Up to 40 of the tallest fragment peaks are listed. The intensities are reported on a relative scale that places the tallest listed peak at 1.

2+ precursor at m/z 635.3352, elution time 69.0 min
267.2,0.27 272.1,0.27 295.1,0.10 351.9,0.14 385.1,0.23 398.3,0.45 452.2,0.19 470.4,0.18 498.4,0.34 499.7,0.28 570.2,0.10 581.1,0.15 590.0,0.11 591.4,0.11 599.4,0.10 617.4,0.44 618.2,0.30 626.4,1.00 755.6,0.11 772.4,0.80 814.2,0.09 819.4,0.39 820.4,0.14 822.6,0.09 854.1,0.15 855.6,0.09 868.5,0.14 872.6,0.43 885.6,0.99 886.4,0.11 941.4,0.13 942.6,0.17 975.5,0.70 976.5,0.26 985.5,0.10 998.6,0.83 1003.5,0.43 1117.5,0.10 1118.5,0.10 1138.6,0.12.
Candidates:
1. DGVILC(cam)TLMNK(+6)	0.99
PTMs: carbamidomethylation on C6 and a heavy SILAC label on K11
Formula: C47[13C]6H94N14O17S2
Error: -0.4 ppm
Intensity explained: 58%
Backbone bonds with an ion: 5 of 10
Protein: Calponin-2 (Cnn2, Q08093)
Protein positions: 56-66
Measured neutral mass: 1268.656 Da
Fragment annotation: y2 at 267.2, b3 at 272.1, b4 at 385.1, y3 at 398.3, a5 at 470.4, b5 at 498.4, parent-H2O++ at 626.4, y6 at 772.4, y7-NH3 at 868.5, b8 at 872.6, y7 at 885.6, y7 13C at 886.4, b9-H2O at 985.5, y8 at 998.6, b9 at 1003.5

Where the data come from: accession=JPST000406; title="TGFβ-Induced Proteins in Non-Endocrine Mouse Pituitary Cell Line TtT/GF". Organism(s): Mus musculus. Sample conditions: strain: TtT/GF; material: cultured cells; silac mix: vehicle (light) and SB431542 TGFβ receptor I inhibitor (heavy); fraction: fraction 10. Proteins were digested with trypsin. Acquisition instrument: LTQ Orbitrap. Fragment tolerance: 0.5 m/z.